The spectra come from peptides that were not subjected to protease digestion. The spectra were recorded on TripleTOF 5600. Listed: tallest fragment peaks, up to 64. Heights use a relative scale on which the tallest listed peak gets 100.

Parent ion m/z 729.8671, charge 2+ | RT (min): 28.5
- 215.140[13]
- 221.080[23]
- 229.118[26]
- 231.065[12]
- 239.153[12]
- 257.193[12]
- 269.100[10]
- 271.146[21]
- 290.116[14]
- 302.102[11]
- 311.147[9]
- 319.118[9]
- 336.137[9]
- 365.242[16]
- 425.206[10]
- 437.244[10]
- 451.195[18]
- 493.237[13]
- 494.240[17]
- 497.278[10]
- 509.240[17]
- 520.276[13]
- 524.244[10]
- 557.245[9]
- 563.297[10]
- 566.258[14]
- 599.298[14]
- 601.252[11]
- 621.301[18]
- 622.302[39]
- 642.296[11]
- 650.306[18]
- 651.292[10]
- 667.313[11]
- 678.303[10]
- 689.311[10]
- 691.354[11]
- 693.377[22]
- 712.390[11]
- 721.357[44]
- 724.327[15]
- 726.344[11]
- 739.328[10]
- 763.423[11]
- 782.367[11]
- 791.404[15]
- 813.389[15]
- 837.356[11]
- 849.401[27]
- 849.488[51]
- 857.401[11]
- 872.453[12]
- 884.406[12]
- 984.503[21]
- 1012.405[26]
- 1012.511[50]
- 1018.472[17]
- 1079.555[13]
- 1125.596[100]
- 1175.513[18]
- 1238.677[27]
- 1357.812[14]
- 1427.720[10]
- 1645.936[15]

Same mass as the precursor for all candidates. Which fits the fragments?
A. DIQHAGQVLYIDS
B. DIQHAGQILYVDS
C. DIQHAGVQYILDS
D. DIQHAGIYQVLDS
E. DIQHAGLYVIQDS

Best fit: C

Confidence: almost certain
Peak labels: y2 = 221.080 | b2 = 229.118 | b4 = 494.240 | b6 = 622.302 | b7 = 721.357 | b8 = 849.401 | b8 2+ = 425.206 | b9 = 1012.511 | b10 = 1125.596 | b10 2+ = 563.297 | b11 = 1238.677 | a7 = 693.377 | a9 = 984.503